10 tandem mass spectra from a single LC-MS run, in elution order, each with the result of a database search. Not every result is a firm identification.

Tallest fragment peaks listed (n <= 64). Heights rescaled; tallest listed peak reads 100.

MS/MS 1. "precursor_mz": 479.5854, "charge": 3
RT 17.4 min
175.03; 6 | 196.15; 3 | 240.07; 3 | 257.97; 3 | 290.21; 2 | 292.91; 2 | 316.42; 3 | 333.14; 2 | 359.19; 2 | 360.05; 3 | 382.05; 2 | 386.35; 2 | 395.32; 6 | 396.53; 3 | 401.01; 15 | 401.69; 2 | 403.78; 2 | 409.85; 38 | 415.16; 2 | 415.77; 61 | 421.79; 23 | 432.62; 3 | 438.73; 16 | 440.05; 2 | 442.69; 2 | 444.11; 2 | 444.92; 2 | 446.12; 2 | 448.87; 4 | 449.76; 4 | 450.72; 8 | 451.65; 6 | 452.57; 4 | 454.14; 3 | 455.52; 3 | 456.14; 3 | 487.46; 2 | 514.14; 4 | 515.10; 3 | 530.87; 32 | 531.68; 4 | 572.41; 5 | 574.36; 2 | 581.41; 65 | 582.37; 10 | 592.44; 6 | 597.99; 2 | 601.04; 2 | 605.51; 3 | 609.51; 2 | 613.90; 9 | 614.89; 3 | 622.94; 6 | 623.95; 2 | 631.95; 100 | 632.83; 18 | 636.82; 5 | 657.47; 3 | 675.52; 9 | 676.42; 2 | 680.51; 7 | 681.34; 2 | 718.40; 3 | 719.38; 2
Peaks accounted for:
mz,ion
718.40,y6
530.87,y9++ +SRV
581.41,y10++ +T
675.52,y12++ +ST
421.79,y11+++ or b12+++
631.95,y11++ or b12++
Top candidate: SSTTSRVSGVK[Carbamidomethyl]DR
P(correct): 0.65
Also possible: SSTTSRVSGVKD[Carbamidomethyl]R - 0.05

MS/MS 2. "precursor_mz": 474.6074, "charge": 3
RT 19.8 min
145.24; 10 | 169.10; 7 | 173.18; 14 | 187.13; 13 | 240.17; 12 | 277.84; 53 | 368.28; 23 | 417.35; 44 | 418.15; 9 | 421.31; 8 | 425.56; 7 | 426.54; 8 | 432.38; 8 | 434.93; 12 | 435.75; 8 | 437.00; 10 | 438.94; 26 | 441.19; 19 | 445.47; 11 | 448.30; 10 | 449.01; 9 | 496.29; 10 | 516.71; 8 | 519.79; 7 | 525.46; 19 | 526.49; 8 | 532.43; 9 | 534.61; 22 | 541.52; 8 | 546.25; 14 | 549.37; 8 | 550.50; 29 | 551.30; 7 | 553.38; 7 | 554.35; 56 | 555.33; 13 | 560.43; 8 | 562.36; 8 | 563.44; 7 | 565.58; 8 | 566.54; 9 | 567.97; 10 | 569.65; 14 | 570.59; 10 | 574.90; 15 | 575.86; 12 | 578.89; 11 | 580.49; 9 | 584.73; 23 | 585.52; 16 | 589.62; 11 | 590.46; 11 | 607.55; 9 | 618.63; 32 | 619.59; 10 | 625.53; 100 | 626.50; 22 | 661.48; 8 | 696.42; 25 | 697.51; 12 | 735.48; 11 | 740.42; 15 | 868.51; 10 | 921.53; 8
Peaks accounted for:
mz,ion
187.13,y2 +PA
554.35,y6
277.84,y6++
921.53,y10
525.46,y11++ +K
625.53,y13++ +AE
417.35,y13+++
441.19,y14+++ +A
173.18,b2 +TA
740.42,b8
868.51,b9 +K
434.93,b9++
618.63,b13++
169.10,y2-H2O
555.33,y6 isotope
Top candidate: TAAEKPAAKPAAKPA
P(correct): 0.99
PTMs: none
Calculated monoisotopic mass: 1420.8038 Da
Protein: Polyhydroxyalkanoate granule-associated protein GA2 (PP_5007, Q88D21)

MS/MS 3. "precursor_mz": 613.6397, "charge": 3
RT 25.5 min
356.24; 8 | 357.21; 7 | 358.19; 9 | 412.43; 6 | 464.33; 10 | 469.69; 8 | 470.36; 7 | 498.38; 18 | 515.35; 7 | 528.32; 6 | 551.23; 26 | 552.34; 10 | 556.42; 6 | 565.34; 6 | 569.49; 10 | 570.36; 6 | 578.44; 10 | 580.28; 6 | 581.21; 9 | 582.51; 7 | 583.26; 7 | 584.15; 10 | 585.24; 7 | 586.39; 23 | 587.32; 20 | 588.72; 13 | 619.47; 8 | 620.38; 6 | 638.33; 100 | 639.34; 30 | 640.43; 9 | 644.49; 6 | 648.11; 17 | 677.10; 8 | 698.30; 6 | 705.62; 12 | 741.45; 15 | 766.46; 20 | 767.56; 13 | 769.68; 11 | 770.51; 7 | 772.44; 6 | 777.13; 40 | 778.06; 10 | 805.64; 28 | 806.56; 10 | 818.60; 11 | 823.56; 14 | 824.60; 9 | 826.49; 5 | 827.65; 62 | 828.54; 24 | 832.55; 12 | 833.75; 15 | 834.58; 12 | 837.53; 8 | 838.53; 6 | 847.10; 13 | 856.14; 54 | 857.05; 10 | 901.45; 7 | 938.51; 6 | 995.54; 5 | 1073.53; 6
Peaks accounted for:
mz,ion
464.33,y4
551.23,y5 +S
638.33,y6 +S
766.46,y7 +K
837.53,y8 +A
938.51,y9 +T
469.69,y9++
619.47,y12++ +VAE
677.10,y13++ +D
741.45,y14++ +E
777.13,y15++ +A
827.65,y16++ +T
358.19,b3 +[Carbamidomethyl]-KTA
772.44,b7
901.45,b8 +E
1073.53,b10 +TA
818.60,y16-H2O++
552.34,y5 isotope
639.34,y6 isotope
767.56,y7 isotope
Top candidate: [Carbamidomethyl]-KTAEDVAETAKSSTTSR
P(correct): 0.30
Also possible: K[Carbamidomethyl]TAEDVAETAKSSTTSR - 0.30; KTAE[Carbamidomethyl]DVAETAKSSTTSR - 0.05

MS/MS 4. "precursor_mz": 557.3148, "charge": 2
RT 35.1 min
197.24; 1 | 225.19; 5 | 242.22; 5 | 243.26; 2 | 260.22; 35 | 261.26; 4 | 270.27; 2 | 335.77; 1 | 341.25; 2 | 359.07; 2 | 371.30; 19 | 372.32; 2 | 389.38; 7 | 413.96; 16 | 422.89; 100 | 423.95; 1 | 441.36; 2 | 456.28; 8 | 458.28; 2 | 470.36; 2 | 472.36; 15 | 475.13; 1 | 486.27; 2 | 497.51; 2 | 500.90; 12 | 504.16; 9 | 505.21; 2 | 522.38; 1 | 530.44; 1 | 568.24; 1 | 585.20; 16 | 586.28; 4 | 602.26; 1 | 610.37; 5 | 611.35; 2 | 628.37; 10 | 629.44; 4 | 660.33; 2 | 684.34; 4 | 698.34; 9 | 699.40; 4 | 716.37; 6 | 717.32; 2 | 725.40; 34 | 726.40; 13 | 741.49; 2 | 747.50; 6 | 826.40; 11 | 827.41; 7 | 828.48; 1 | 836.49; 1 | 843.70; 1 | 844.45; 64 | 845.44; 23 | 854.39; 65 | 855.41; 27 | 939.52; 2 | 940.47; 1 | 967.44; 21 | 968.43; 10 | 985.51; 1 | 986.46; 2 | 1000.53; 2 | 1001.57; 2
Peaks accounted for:
mz,ion
260.22,y2 +IK
389.38,y3 +E
504.16,y4 +N[Deamidated]
747.50,y6 +SR
844.45,y7 +P
422.89,y7++
472.36,y8++ +V
1000.53,y9 +G
500.90,y9++
610.37,b6
725.40,b7 +N[Deamidated]
854.39,b8 +E
967.44,b9 +I
371.30,y3-H2O
413.96,y7-H2O++
826.40,y7-H2O or a8
372.32,y3-H2O isotope
505.21,y4 isotope
611.35,b6 isotope
726.40,b7 isotope
845.44,y7 isotope
855.41,b8 isotope
968.43,b9 isotope
1001.57,y9 isotope
Top candidate: LGVPSRN[Deamidated]EIK
P(correct): 0.99
PTMs: deamidation on N7
Calculated monoisotopic mass: 1112.6190 Da
Protein: Polyhydroxyalkanoate granule-associated protein GA2 (PP_5007, Q88D21)

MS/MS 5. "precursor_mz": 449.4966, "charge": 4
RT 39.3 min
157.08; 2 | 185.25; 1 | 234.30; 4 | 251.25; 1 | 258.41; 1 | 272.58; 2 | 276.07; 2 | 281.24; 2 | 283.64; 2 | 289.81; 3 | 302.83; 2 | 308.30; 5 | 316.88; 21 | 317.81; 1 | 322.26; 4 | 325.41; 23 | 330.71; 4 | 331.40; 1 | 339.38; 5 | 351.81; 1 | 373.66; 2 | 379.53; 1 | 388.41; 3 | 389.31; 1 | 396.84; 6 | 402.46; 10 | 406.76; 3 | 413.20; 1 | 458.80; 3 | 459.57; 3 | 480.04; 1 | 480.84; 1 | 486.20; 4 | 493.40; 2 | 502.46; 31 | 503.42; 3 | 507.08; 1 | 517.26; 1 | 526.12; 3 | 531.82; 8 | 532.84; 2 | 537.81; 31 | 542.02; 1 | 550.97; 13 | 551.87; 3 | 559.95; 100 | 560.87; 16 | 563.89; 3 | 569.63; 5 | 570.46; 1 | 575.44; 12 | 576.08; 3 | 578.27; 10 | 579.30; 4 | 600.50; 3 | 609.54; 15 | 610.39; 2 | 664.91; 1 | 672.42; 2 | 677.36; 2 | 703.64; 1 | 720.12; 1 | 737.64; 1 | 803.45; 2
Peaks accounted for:
mz,ion
803.45,y6
402.46,y6++
458.80,y7++ +L
502.46,y8++ +S
559.95,y9++ +D
609.54,y10++ +V
537.81,y13+++ +HQQ
575.44,y14+++ +L
322.26,b3 +ALH
578.27,b5 +QQ
289.81,b5++
339.38,b6++ +V
396.84,b7++ +D
550.97,y9-H2O++
531.82,y13-H2O+++
579.30,b5 isotope
Top candidate: ALHQQVDSLTK[Carbamidomethyl]QIEK
P(correct): 0.75

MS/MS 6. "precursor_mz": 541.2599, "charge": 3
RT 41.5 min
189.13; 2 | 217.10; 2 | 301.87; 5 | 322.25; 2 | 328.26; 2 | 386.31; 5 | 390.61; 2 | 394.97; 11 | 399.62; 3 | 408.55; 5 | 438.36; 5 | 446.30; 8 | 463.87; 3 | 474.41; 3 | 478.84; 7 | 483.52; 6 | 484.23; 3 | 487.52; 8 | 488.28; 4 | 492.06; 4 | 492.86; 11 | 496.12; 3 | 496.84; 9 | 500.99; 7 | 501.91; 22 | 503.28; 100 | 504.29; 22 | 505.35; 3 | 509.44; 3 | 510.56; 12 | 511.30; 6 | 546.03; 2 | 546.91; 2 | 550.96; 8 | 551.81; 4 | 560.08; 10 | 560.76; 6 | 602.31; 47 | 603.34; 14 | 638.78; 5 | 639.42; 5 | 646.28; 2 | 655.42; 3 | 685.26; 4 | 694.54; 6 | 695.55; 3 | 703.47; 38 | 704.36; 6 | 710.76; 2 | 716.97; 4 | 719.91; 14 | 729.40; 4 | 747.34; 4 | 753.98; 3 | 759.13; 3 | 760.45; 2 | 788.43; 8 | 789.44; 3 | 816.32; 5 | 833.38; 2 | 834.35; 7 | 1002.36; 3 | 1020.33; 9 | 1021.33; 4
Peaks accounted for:
mz,ion
446.30,y4
503.28,y5 +G
602.31,y6 +V
788.43,y7 +W
394.97,y7++
438.36,y8++ +S
703.47,y13++
753.98,y14++ +T
217.10,b2 +N[Deamidated]T
747.34,b7
834.35,b8 +S
1020.33,b9 +W
560.08,b10++ +V
816.32,b8-H2O
189.13,a2
501.91,b9-H2O++ or y10-NH3++
510.56,y10++ or b9++
504.29,y5 isotope
789.44,y7 isotope
1021.33,b9 isotope
Top candidate: N[Deamidated]TEKEGSSWVGGIEK
P(correct): 0.98
PTMs: deamidation on N1
Calculated monoisotopic mass: 1620.7631 Da
Protein: Polyhydroxyalkanoate granule-associated protein GA2 (PP_5007, Q88D21)

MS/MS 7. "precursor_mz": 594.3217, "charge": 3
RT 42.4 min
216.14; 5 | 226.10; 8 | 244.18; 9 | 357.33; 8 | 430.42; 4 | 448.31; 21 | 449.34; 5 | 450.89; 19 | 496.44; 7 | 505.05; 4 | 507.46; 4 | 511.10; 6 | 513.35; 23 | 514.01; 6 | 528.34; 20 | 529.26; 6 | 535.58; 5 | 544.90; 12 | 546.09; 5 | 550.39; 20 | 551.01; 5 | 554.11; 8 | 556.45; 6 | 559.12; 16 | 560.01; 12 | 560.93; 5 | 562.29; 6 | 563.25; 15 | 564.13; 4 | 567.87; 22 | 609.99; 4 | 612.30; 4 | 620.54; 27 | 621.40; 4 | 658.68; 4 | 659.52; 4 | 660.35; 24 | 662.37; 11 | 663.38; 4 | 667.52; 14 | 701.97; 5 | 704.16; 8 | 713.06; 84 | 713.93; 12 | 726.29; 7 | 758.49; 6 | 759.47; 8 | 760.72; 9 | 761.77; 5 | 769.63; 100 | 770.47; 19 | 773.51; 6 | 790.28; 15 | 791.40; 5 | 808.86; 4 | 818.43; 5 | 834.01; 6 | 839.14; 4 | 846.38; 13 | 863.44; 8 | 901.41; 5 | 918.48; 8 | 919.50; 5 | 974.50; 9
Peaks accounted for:
mz,ion
448.31,y4
563.25,y5 +D
662.37,y6 +V
790.28,y7 +Q
918.48,y8 +Q
528.34,y9++ +H
620.54,y11++ +AL
713.06,y12++ +K[Carbamidomethyl]
769.63,y13++ +I
513.35,y13+++
834.01,y14++ +E
244.18,b2 +NE
863.44,b7
496.44,b8++ +Q
609.99,b10++ +QV
667.52,b11++ +D
901.41,y8-NH3
450.89,y8-H2O++
226.10,b2-H2O
974.50,b8-NH3
216.14,a2
449.34,y4 isotope
564.13,y5 isotope
663.38,y6 isotope
791.40,y7 isotope
919.50,y8 isotope
Top candidate: NEIK[Carbamidomethyl]ALHQQVDSLTK
P(correct): 0.70

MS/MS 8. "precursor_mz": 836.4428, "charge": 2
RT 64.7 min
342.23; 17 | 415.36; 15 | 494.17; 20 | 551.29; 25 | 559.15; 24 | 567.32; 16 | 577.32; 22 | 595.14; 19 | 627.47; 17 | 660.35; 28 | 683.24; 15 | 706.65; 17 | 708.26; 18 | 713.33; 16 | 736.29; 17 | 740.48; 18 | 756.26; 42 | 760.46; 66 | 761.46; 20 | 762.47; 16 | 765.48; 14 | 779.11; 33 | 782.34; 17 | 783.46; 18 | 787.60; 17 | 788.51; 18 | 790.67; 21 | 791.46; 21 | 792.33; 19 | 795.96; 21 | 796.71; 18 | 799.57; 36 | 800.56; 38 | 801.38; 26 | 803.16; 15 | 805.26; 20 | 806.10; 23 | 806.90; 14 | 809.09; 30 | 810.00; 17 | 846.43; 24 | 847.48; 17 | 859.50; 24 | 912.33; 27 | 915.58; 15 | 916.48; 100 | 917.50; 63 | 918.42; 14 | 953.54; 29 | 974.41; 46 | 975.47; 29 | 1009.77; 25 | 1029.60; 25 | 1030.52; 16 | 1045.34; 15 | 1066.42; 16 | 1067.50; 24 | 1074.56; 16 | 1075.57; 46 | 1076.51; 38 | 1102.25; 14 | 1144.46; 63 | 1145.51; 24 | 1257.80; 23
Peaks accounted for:
mz,ion
760.46,y7
859.50,y8 +V
916.48,y9 +G
1029.60,y10 +L
1144.46,y11 +D
1257.80,y12 +I
779.11,y15++ +GEI
756.26,b7
912.33,b9 +GV
761.46,y7 isotope
917.50,y9 isotope
1030.52,y10 isotope
1145.51,y11 isotope
Top candidate: N[Deamidated]GEIIDLGVSQGLVEK
P(correct): 0.65

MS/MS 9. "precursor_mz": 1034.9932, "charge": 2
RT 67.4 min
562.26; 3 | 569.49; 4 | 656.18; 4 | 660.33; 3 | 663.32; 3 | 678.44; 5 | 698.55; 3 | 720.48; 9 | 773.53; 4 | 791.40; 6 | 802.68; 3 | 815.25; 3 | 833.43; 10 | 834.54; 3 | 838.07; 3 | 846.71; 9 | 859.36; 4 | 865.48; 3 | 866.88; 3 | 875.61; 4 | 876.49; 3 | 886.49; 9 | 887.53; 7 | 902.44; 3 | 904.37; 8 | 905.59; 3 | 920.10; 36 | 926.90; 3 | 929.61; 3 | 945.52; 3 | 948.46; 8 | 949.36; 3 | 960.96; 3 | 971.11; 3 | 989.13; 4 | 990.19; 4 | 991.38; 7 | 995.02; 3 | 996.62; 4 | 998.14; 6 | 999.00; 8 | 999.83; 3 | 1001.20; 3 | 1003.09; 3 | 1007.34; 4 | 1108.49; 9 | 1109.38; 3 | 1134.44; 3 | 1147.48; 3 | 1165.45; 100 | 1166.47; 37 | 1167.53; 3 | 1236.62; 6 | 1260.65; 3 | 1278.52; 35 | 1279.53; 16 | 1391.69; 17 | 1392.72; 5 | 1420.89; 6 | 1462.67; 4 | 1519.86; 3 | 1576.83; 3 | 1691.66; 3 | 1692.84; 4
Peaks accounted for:
mz,ion
562.26,y5
663.32,y6 +T
720.48,y7 +G
833.43,y8 +L
948.46,y9 +D
1108.49,y10 +C[Carbamidomethyl]
1165.45,y11 +G
1278.52,y12 +I
1391.69,y13 +L
1462.67,y14 +A
1519.86,y15 +G
1576.83,y16 +G
1691.66,y17 +N[Deamidated]
846.71,y17++
920.10,y18++ +F
678.44,b7
791.40,b8 +L
904.37,b9 +I
1236.62,b12 +GC[Carbamidomethyl]D
1147.48,y11-H2O
1260.65,y12-H2O
660.33,b7-H2O
886.49,b9-H2O
834.54,y8 isotope
949.36,y9 isotope
1109.38,y10 isotope
1166.47,y11 isotope
1279.53,y12 isotope
1392.72,y13 isotope
Top candidate: MVFN[Deamidated]GGALIGC[Carbamidomethyl]DLGTMNVAK
P(correct): 0.98
PTMs: deamidation on N4 and carbamidomethylation on C11
Calculated monoisotopic mass: 2067.9792 Da
Protein: Electron transfer flavoprotein-ubiquinone oxidoreductase (PP_4203, Q88F95)

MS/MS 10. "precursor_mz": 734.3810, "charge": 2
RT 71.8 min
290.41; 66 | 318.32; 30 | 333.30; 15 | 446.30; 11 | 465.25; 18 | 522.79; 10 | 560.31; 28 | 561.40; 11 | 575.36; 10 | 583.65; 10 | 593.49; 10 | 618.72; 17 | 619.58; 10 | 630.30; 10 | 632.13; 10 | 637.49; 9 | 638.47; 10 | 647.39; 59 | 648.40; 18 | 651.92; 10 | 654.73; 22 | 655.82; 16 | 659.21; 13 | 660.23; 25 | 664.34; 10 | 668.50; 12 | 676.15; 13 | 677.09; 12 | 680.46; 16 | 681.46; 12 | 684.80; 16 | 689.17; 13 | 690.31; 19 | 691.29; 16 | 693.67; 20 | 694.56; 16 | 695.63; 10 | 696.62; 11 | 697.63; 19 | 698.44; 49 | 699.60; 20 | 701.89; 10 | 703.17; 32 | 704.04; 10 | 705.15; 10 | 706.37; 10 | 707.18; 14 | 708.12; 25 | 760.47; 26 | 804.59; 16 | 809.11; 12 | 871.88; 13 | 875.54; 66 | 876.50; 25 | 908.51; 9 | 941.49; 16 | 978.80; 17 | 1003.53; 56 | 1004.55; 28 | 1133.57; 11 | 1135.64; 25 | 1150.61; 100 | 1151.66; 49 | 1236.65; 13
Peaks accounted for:
mz,ion
333.30,y3 +TGR
446.30,y4 +L
560.31,y5 +N
647.39,y6 +S
760.47,y7 +L
875.54,y8 +D
1003.53,y9 +Q
1150.61,y10 +F
318.32,b2 +[Carbamidomethyl]-FL
465.25,b3 +F
908.51,b7
1135.64,b9 +NL
1236.65,b10 +T
1133.57,y10-NH3
575.36,b4-H2O
690.31,b5-H2O
290.41,a2
680.46,a5
561.40,y5 isotope
648.40,y6 isotope
876.50,y8 isotope
1151.66,y10 isotope
Top candidate: [Carbamidomethyl]-FLFQDLSNLTGR
P(correct): 0.85
PTMs: carbamidomethylation on the N-terminus
Calculated monoisotopic mass: 1466.7518 Da
Protein: Transcriptional regulator, TetR family (PP_5006, Q88D22)

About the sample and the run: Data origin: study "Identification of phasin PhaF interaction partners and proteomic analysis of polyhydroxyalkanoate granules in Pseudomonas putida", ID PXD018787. Species of origin: Pseudomonas putida KT2440. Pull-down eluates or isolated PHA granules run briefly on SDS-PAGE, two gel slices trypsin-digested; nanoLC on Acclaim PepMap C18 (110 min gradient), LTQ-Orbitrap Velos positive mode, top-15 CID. The peptides come from proteins digested with trypsin. These are CID spectra acquired on LTQ Orbitrap Velos. Fragments were measured at unit resolution, so match them within 0.5 m/z.